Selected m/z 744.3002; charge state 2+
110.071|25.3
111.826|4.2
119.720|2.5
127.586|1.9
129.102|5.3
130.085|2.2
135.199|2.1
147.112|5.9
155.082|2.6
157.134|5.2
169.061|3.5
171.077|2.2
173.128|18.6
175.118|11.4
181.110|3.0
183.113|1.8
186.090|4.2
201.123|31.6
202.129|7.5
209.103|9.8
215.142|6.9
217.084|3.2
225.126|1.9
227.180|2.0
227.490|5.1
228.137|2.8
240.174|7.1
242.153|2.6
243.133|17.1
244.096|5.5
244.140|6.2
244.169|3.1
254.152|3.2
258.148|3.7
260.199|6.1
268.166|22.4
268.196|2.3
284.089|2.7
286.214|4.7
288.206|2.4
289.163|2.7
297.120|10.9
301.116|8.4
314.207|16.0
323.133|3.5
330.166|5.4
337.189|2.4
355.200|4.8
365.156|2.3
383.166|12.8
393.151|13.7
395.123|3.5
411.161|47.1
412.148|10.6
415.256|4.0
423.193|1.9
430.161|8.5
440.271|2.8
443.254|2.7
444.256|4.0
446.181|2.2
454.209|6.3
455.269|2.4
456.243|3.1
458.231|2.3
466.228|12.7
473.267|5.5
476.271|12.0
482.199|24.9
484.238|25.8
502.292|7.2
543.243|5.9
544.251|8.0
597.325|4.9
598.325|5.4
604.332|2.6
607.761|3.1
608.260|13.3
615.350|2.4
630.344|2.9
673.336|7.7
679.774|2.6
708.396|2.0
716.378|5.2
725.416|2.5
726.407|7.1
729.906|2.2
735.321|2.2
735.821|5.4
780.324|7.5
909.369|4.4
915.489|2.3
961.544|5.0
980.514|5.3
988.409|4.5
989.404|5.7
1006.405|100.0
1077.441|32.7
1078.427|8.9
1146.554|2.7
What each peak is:
mz,ion
110.071,imm H
169.061,b(2)-H2O
175.118,y(1)
288.206,y(2)
383.166,b(8)++
393.151,b(4)-H2O
411.161,b(4)
446.181,y(7)-H2O++
482.199,b(5)
607.761,y(10)++
608.260,y(4)
679.774,y(12)++
780.324,y(6)
909.369,y(7)
988.409,y(8)-H2O
1006.405,y(8)
1077.441,y(9)
Possible identities:
- [Acetyl]-SGSHAPEGDC[Carbamidomethyl]C[Carbamidomethyl]LR, confident
Formula: C57H90N20O23S2 | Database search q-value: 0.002 | Source protein: Methylthioribulose-1-phosphate dehydratase (APIP, Q0VCJ2) | Position in protein: 2-14 | Species: Bos taurus | Neutral mass: 1486.586 Da | Order not shown by the fragments: G2-S3

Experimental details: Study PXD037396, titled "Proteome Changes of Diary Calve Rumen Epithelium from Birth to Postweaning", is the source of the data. Sample organism: Bos taurus. The sample: strain: Holstein; material: rumen epithelium. The protease here was trypsin. MS2 spectra: HCD, acquired on Q Exactive HF.